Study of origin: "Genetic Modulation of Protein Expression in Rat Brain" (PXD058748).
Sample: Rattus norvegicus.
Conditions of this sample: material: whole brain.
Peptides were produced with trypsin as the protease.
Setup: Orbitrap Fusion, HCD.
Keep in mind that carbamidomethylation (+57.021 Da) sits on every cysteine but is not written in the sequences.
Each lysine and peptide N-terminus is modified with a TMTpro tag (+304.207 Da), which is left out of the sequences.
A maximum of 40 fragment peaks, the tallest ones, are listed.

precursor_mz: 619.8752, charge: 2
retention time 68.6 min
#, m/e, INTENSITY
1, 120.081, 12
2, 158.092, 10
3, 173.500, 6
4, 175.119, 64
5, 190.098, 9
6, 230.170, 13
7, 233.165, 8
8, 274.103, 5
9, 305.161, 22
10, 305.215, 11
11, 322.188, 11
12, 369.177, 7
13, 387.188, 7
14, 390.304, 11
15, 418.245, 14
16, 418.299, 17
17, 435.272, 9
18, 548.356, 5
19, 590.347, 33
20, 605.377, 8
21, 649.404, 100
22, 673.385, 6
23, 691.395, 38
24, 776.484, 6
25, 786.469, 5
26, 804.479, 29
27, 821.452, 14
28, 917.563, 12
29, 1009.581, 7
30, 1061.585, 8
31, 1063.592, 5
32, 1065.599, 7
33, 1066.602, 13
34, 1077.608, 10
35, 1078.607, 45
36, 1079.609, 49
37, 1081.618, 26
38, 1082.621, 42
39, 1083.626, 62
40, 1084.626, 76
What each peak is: 175.119 = y1, 322.188 = y2, 435.272 = y3, 548.356 = y4, 649.404 = y5, 821.452 = y7, 418.299 = b1, 590.347 = b3, 691.395 = b4, 804.479 = b5, 917.563 = b6, 158.092 = y1-NH3, 305.161 = y2-NH3, 418.245 = y3-NH3, 673.385 = b4-H2O, 786.469 = b5-H2O, 390.304 = a1, 776.484 = a5, 274.103 = internal GDT, 387.188 = internal GDTI, 120.081 = imm. F, 305.215 = whole tag
Best match: IGDTILFR
Chance of being right: 0.99
Molecular formula: C51[13C]7H96N12[15N]2O15 | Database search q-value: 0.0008 | Taxon: Rattus norvegicus | Order not shown by the fragments: G2-D3